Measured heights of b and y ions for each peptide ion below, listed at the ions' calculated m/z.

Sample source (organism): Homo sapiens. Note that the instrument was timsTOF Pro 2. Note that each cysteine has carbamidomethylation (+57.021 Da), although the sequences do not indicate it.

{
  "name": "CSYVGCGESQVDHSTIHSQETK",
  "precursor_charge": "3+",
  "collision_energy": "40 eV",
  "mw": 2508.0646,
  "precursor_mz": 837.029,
  "msms": [[377.203, 325, "y(3)"], [411.133, 429, "b(3)"], [505.262, 110, "y(4)"], [510.202, 552, "b(4)"], [592.294, 693, "y(5)"], [691.339, 999, "y(12)²⁺"], [727.254, 595, "b(6)"], [1000.442, 417, "y(18)²⁺"], [1049.977, 460, "y(19)²⁺"], [1131.508, 233, "y(20)²⁺"]]
}

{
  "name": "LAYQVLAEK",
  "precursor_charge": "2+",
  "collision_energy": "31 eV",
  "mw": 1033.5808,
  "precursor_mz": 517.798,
  "msms": [[347.193, 999, "y(3)"], [460.277, 570, "y(4)"], [559.345, 512, "y(5)"], [687.404, 480, "y(6)"], [688.403, 570, "b(6)"], [850.467, 480, "y(7)"], [921.504, 416, "y(8)"]]
}

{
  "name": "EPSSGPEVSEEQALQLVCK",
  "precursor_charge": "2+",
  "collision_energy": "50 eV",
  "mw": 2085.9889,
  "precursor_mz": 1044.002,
  "msms": [[227.103, 845, "b(2)"], [307.143, 999, "y(2)"], [406.212, 871, "y(3)"], [458.188, 393, "b(5)"], [647.354, 572, "y(5)"], [684.284, 922, "b(7)"], [760.439, 580, "y(6)"], [783.352, 760, "b(8)"], [831.476, 589, "y(7)"], [1256.528, 700, "b(12)"], [1304.651, 435, "y(11)"]]
}

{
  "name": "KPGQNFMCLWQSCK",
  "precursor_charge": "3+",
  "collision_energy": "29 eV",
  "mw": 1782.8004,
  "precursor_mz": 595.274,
  "msms": [[394.175, 600, "y(3)"], [402.197, 587, "b(7)²⁺"], [411.235, 618, "b(4)"], [522.234, 502, "y(4)"], [525.278, 412, "b(5)"], [672.346, 900, "b(6)"], [708.313, 999, "y(5)"], [803.387, 220, "b(7)"], [821.397, 318, "y(6)"], [963.418, 215, "b(8)"], [981.428, 282, "y(7)"], [1076.502, 273, "b(9)"], [1112.469, 439, "y(8)"]]
}

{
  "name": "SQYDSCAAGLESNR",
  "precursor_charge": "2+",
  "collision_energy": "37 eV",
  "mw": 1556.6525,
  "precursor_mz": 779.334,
  "msms": [[216.098, 655, "b(2)"], [505.237, 999, "y(4)"], [618.321, 697, "y(5)"], [675.342, 395, "y(6)"], [746.379, 630, "y(7)"], [817.416, 562, "y(8)"], [1064.479, 294, "y(10)"], [1179.506, 353, "y(11)"], [1342.569, 453, "y(12)"]]
}

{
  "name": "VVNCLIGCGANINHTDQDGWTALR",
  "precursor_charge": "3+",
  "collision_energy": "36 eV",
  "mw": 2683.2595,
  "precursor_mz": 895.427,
  "msms": [[313.187, 658, "b(3)"], [473.218, 804, "b(4)"], [586.302, 615, "b(5)"], [646.367, 560, "y(5)"], [699.386, 755, "b(6)"], [703.389, 432, "y(6)"], [756.407, 962, "b(7)"], [884.922, 639, "y(16)²⁺"], [916.438, 134, "b(8)"], [946.474, 658, "y(8)"], [993.448, 999, "y(18)²⁺"], [1049.990, 457, "y(19)²⁺"], [1162.549, 335, "y(10)"], [1243.569, 432, "y(22)²⁺"]]
}

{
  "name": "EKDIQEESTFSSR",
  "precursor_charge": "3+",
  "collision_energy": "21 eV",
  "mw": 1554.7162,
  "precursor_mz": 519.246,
  "msms": [[262.151, 360, "y(2)"], [299.153, 821, "y(5)²⁺"], [349.183, 999, "y(3)"], [471.712, 607, "y(8)²⁺"], [486.256, 401, "b(4)"], [496.251, 803, "y(4)"], [597.299, 438, "y(5)"], [614.314, 561, "b(5)"], [684.331, 853, "y(6)"], [713.844, 415, "y(12)²⁺"], [743.357, 442, "b(6)"], [813.374, 420, "y(7)"], [872.400, 511, "b(7)"], [942.416, 557, "y(8)"], [959.432, 584, "b(8)"], [1060.479, 338, "b(9)"]]
}

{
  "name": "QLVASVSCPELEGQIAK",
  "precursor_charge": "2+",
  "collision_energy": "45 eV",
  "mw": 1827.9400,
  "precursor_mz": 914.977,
  "msms": [[242.150, 391, "b(2)"], [331.234, 358, "y(3)"], [341.218, 534, "b(3)"], [412.255, 999, "b(4)"], [459.293, 283, "y(4)"], [499.287, 343, "b(5)"], [516.314, 325, "y(5)"], [598.356, 519, "b(6)"], [645.357, 555, "y(6)"], [685.388, 498, "b(7)"], [758.441, 346, "y(7)"], [845.419, 406, "b(8)"], [942.471, 27, "b(9)"], [984.536, 283, "y(9)"], [1071.514, 75, "b(10)"], [1144.567, 355, "y(10)"], [1184.598, 86, "b(11)"], [1231.599, 212, "y(11)"], [1330.667, 215, "y(12)"], [1417.699, 343, "y(13)"], [1488.736, 280, "y(14)"], [1587.805, 81, "y(15)"], [1611.805, 167, "b(15)"]]
}

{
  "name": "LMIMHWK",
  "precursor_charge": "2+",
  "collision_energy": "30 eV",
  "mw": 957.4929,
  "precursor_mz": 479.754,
  "msms": [[245.132, 342, "b(2)"], [333.192, 221, "y(2)"], [470.251, 999, "y(3)"], [601.292, 899, "y(4)"], [626.315, 421, "b(5)"], [714.376, 389, "y(5)"], [845.416, 568, "y(6)"]]
}

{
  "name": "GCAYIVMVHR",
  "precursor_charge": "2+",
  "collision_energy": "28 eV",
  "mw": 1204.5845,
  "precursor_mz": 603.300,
  "msms": [[218.059, 565, "b(2)"], [289.096, 999, "b(3)"], [411.246, 390, "y(3)"], [452.160, 610, "b(4)"], [542.287, 325, "y(4)"], [565.244, 379, "b(5)"], [641.355, 741, "y(5)"], [664.312, 454, "b(6)"], [754.439, 796, "y(6)"], [795.353, 423, "b(7)"], [894.421, 311, "b(8)"], [917.503, 376, "y(7)"], [988.540, 796, "y(8)"]]
}